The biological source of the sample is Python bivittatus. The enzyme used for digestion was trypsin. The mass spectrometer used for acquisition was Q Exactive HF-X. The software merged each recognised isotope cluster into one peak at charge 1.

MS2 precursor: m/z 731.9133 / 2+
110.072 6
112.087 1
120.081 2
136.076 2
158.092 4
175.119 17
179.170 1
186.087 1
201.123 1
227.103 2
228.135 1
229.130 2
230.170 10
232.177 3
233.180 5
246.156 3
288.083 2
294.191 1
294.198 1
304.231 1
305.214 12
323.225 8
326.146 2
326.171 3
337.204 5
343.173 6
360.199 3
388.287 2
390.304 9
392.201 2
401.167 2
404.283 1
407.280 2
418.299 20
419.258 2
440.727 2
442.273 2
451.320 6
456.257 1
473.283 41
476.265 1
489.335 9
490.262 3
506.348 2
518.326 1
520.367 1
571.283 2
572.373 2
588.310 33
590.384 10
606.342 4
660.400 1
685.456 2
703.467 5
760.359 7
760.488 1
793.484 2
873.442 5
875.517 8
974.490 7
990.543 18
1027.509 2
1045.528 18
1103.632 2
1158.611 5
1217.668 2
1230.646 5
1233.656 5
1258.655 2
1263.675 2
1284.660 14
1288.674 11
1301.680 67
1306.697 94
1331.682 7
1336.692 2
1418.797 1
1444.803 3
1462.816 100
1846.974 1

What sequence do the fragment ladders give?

The precursor's neutral mass is 1461.812 Da, given m/z 731.9133 and charge 2+.

The y series goes from the C-terminus, and its starting value is water plus a proton (19.018):
y1 175.119: +156.101 = R
y2 246.156: +71.037 = A
y3 360.199: +114.043 = N
y4 473.283: +113.084 = L/I
y5 588.310: +115.027 = D
y7 760.359: +172.049 = a gap, perhaps D + G
y8 873.442: +113.083 = L/I
y9 974.490: +101.048 = T
y10 1045.528: +71.038 = A
From the final y ion to the whole peptide (MH+): 417.29 = L/I with the terminal +304.21

Start at 1.007 (a proton) and follow the b series from the N-terminus:
b1 418.299: +417.292 = L/I with the terminal +304.21
b2 489.335: +71.036 = A
b3 590.384: +101.049 = T
b4 703.467: +113.083 = L/I
b5 760.488: +57.021 = G
b6 875.517: +115.029 = D
b7 990.543: +115.026 = D
b8 1103.632: +113.089 = L/I
b9 1217.668: +114.036 = N
Interval from the last b ion to the full peptide (MH+ less H2O): 227.14 = a gap, perhaps A + R, or L/I + N, or Q + V

Result: (tmtpro)-LATIGDDINAR, 1461.811 Da (calculated). Telling L from I takes more than these masses.

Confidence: 99%
Peak labels:
mz,ion
175.119,y1
246.156,y2
360.199,y3
473.283,y4
588.310,y5
760.359,y7
873.442,y8
974.490,y9
1045.528,y10
418.299,b1
489.335,b2
590.384,b3
703.467,b4
760.488,b5
875.517,b6
990.543,b7
1103.632,b8
1217.668,b9
158.092,y1-17
229.130,y2-17
343.173,y3-17
456.257,y4-17
571.283,y5-17
1027.509,y10-18
572.373,b3-18
685.456,b4-18
390.304,a1
1462.816,precursor
288.083,int GDD
401.167,int IGDD
112.087,imm R-17
305.214,whole tag